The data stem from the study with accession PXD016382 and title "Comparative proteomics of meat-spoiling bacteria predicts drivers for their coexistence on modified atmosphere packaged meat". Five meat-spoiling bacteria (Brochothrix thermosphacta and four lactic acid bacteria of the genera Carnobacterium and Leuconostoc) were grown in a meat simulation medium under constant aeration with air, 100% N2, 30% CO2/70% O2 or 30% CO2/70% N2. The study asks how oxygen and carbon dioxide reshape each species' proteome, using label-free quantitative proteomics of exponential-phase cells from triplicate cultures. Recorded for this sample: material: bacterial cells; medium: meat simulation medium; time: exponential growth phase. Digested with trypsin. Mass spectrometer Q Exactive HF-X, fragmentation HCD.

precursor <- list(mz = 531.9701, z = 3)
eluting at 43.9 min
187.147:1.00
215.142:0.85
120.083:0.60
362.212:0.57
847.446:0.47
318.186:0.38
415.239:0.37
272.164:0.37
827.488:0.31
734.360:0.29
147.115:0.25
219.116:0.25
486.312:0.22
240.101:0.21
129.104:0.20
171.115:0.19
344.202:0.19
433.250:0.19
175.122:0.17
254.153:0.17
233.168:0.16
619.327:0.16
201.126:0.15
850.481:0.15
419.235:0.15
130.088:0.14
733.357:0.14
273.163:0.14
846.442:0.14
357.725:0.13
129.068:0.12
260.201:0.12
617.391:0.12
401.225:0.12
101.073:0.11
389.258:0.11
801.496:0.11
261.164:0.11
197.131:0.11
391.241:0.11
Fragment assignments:
101.073 → a1
130.088 → y1-NH3
147.115 → y1
240.101 → b2-NH3
260.201 → y2
827.488 → y7
846.442 → b9-H2O
847.446 → b9-NH3
Leading candidate: QQAGPTALPHGLYLK [low, 60%]